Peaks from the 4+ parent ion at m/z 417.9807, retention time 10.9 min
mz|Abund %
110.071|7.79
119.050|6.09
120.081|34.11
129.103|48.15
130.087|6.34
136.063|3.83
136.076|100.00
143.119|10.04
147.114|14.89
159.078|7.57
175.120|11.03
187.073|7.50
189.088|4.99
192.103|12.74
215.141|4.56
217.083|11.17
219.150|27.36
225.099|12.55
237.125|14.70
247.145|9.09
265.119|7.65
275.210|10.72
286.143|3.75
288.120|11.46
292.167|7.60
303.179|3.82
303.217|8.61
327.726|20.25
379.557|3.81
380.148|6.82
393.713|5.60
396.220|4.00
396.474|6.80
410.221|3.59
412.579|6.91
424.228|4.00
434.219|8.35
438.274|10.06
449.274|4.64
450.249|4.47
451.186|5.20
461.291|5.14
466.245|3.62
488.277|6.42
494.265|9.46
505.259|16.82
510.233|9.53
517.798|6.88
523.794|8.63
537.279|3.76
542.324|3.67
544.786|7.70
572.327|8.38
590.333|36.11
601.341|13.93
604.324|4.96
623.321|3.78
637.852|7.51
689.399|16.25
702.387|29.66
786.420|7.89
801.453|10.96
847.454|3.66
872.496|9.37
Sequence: SHAVDLAKDKVAMQR [90%]
Monoisotopic mass: 1667.8777 Da
Share of listed intensity explained: 16%
Protein match: Chaperone protein DnaK (dnaK, A0A8S0WDN3)
Protein's organism: Acididesulfobacillus acetoxydans
Precursor neutral mass: 1667.894 Da
Order not fixed by the main ion series: A3-V4, D9-K10
Marked peaks:
ion	m/z
immonium H	110.071
y_1	175.120
b_2	225.099
y_2	303.179
y_14 4+	396.220
y_14 4+ M+1	396.474
y_7 2+	424.228
y_3	434.219
y_8 2+	488.277
y_4	505.259
b_5	510.233
y_9 2+	523.794
y_5	604.324
b_6	623.321
y_11 2+	637.852
y_7	847.454
Probably co-isolated: YTDAVTYYKK (3+, m/z 417.88): y_1 147.114, b_2 265.119, y_2 275.210, b_3 380.148, y_3 438.274, b_4 451.186, y_4 601.341, y_5 702.387, y_6 801.453, y_7 872.496

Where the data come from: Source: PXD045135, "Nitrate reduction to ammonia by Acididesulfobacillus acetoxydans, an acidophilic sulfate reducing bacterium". The sample was obtained from Acididesulfobacillus acetoxydans. Sample conditions: strain: DSM 29876; material: cells; medium: anoxic basal medium with glycerol and yeast extract; time: mid-exponential phase; treatment: nitrate as electron acceptor (20 mM nitrate). Enzyme used for proteolysis: trypsin. Fragmentation was carried out by HCD, with Orbitrap Exploris 480 as the instrument.